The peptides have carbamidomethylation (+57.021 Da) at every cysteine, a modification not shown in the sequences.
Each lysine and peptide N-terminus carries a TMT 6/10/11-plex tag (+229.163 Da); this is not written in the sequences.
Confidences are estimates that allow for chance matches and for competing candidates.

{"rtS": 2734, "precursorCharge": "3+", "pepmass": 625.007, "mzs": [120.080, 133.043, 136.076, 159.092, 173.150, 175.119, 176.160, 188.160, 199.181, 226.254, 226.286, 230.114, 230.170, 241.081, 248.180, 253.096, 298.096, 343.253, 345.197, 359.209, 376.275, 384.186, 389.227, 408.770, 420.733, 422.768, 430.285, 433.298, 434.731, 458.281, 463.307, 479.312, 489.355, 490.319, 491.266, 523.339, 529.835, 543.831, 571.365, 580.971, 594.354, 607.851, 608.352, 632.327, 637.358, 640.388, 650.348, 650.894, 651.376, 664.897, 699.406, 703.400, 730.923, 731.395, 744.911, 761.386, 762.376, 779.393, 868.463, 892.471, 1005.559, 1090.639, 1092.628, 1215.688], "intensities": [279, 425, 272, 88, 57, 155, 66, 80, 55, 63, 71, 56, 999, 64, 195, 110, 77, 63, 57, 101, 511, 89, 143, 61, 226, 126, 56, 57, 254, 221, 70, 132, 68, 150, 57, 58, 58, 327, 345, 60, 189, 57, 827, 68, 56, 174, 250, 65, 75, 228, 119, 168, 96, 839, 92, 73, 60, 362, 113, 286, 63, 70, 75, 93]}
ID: EVLCHLIECNK (0.99)
PTMs: only the fixed ones
Share of listed intensity explained: 48%
Bonds covered: 10 of 10
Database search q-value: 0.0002
Protein match: Metalloendopeptidase OMA1, mitochondrial (OMA1, Q96E52)
Organism: Homo sapiens
Measured neutral mass: 1871.999 Da
Order not shown by the fragments: none
Fragment assignments: C(cam) immonium (133.04) | tag ion (230.17) | b1 (359.21) | y1 (376.28) | a2 (430.29) | b5^2 (434.73) | b2 (458.28) | y2 (490.32) | b6^2 (491.27) | b3 (571.37) | y3 (650.35) | a4 (703.40) | b4 (731.40) | y4-H2O (761.39) | y4 (779.39) | b5 (868.46) | y5 (892.47) | y6 (1005.56)

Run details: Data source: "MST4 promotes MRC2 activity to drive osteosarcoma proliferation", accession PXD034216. This sample is of Homo sapiens origin. Experimental condition: strain: SaOS-2; material: osteosarcoma cells; tmt mix: MST4 overexpression and empty vector control, three replicates each. Peptides were produced with trypsin as the protease. Tandem mass spectra were obtained on Orbitrap Fusion by means of HCD fragmentation.